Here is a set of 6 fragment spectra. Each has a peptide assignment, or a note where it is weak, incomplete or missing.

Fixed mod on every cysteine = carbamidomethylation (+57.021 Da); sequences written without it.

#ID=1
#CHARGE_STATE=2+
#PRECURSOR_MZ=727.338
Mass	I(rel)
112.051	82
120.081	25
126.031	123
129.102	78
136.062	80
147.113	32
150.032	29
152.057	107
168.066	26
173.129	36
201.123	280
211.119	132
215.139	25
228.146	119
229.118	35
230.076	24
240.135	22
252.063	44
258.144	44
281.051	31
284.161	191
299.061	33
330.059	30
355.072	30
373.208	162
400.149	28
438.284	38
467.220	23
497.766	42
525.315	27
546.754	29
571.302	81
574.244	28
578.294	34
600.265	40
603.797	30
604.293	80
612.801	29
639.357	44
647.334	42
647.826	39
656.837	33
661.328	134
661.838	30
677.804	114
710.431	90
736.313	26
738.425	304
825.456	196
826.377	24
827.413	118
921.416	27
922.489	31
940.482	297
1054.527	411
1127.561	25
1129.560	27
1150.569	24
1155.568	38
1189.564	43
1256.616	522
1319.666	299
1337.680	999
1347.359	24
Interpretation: ARPLSNVSDNTS(+79.97)L, very high
Modified residues: phosphorylation on S12 | Calculated mass: 1452.6610 Da | Bond coverage: 9 of 12 | Precursor neutral mass: 1452.661 Da
Peak identities:
b10 1054.53
b7 738.43
b9 940.48
y2-H3PO4 201.12
b8 825.46
b2-NH3 211.12
b2 228.15
a7 710.43
b6 639.36
b11 1155.57
b4 438.28
b11^2+ 578.29
b12-H3PO4^2+ 612.80
y3 400.15
b5 525.32

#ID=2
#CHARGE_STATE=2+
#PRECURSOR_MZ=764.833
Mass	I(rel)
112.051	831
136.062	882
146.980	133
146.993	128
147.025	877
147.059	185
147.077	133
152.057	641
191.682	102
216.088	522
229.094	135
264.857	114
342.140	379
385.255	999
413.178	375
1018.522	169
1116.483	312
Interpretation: (+42.01)-ANNANYS(+79.97)TWPIR, moderate; alternatively (+42.01)-ANNANYST(+79.97)WPIR, very low
Localization is not certain.
Protein match: START domain-containing protein (A0A913YAM3) | Precursor neutral mass: 1527.651 Da
Peak identities for the leading candidate:
y3 385.26
b3 342.14
b4 413.18
y8 1116.48
y8-H3PO4 1018.52

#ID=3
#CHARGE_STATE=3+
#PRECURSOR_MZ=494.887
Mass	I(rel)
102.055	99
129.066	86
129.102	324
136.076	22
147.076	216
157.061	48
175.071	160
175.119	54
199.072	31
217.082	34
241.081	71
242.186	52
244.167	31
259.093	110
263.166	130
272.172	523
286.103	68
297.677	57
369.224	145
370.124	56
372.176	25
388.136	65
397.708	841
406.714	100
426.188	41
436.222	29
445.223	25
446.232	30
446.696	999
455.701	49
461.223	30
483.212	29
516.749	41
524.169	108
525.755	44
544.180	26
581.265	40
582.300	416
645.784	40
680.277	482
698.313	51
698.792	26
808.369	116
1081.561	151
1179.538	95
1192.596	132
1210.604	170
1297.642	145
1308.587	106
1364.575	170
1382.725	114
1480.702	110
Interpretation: SSEEELKPSGS(+79.97)PR, high; alternatively SSEEELKPS(+79.97)GSPR, very low
Localization is not certain.
Modified residues: phosphorylation on S11 | Calculated mass: 1481.6399 Da | Bond coverage: 8 of 12 | Precursor neutral mass: 1481.639 Da
Peak identities for the leading candidate:
y2 272.17
y6 680.28
y6-H3PO4 582.30
a2 147.08
y11-H3PO4 1210.60
b2 175.07
y10-H3PO4 1081.56
y12-H3PO4 1297.64
y7 808.37
int EE 259.09
y11 1308.59
imm(E) 102.06
y10 1179.54
int EE-H2O 241.08
b3-H2O 286.10
int EEE 388.14
int EEE-H2O 370.12
y1 175.12
int LK 242.19
y12^2+ 698.31
b2-H2O 157.06
y9^2+ 525.76
y9-H2O^2+ 516.75
y10-H2O^2+ 581.27
y11-H2O^2+ 645.78
int SE 217.08
int SE-H2O 199.07
b5-H2O 544.18
int EEL 372.18

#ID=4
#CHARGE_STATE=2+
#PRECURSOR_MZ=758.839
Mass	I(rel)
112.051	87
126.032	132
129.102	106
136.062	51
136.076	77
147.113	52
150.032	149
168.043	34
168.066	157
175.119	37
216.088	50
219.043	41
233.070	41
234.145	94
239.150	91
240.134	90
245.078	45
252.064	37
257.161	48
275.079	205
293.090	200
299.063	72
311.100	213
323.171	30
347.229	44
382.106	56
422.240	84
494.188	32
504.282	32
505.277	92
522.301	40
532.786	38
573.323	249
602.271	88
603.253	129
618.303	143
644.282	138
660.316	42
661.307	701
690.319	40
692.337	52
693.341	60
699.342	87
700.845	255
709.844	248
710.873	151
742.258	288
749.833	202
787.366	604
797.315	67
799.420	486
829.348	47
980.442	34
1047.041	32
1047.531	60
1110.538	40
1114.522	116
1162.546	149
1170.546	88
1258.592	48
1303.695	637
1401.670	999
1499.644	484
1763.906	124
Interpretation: QKS(+79.97)LT(+79.97)PEPELSK, very high
Modified residues: phosphorylation on S3 and phosphorylation on T5 | Calculated mass: 1515.6623 Da | Bond coverage: 7 of 11 | Protein match: Chromo domain-containing protein (A0A913YBQ6) | Precursor neutral mass: 1515.663 Da
Peak identities:
y7 799.42
y5 573.32
precursor-H3PO4^2+ 709.84
precursor-H2O^2+ 749.83
y10-H3PO4 1162.55
y1-H2O 129.10
y2 234.15
b2-H2O 239.15
b2-NH3 240.13
y1 147.11
b2 257.16
y3 347.23
y8 980.44

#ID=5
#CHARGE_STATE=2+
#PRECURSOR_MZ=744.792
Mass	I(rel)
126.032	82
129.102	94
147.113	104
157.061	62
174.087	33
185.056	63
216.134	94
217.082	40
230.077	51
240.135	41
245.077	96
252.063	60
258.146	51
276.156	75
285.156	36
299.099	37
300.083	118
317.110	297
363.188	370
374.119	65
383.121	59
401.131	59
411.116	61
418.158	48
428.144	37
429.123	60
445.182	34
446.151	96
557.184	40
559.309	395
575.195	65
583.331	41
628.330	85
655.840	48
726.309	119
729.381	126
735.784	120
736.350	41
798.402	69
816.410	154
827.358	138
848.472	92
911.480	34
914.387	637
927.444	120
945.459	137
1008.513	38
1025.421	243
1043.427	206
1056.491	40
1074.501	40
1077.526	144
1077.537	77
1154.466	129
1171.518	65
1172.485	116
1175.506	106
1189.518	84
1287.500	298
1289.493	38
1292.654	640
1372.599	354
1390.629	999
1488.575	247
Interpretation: SNDEESTS(+79.97)PVSEK, very high
Modified residues: phosphorylation on S8 | Calculated mass: 1487.5665 Da | Bond coverage: 10 of 12 | Protein match: LIM zinc-binding domain-containing protein (A0A913WS59) | Precursor neutral mass: 1487.569 Da
Peak identities:
y8 914.39
y5 559.31
y3 363.19
y11 1287.50
b3 317.11
precursor 1488.58
y9-H2O 1025.42
y9 1043.43
y8-H3PO4 816.41
y7 827.36
y9-H3PO4 945.46
y10-H2O 1154.47
y7-H3PO4 729.38
precursor-H2O^2+ 735.78
y6 726.31
b3-NH3 300.08
y1 147.11
b4 446.15
int DE 245.08
y1-H2O 129.10
y6-H3PO4 628.33
y11-H3PO4 1189.52
y2 276.16
b5 575.20
int DEE 374.12
b2-NH3 185.06
b4-NH3 429.12
int ND 230.08
y2-H2O 258.15
a4 418.16
b5-H2O 557.18
y10-H3PO4 1074.50
int ES 217.08
b3-H2O 299.10
b4-H2O 428.14
a2 174.09

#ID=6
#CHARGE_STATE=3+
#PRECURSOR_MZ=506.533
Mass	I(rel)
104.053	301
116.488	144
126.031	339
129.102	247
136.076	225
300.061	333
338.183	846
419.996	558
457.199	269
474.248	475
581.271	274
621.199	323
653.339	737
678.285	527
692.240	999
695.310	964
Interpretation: T(+79.97)HSSQAMNQDYR, low; alternatively THS(+79.97)SQAMNQDYR, very low; alternatively THSS(+79.97)QAMNQDYR, very low
Localization is not certain.
Protein match: Voltage-dependent calcium channel alpha-1 subunit IQ domain-containing protein (A0A913XWQ6) | Precursor neutral mass: 1516.577 Da
Peak identities for the leading candidate:
b6 692.24
y5 695.31
y2 338.18
y5-NH3 678.29
b5 621.20
imm(M) 104.05
y4 581.27
imm(Y) 136.08

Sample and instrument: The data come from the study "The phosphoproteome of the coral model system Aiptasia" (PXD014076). Material from Exaiptasia diaphana was analysed. Urea lysis, FASP trypsin/Lys-C digestion, high pH reversed-phase fractionation, TiO2 phosphopeptide enrichment, nanoLC on C18 with Q Exactive HF (DDA) or Orbitrap Fusion Lumos (DIA). enzyme=trypsin. Fragment m/z values are singly charged equivalents where a charge could be assigned, and as recorded otherwise.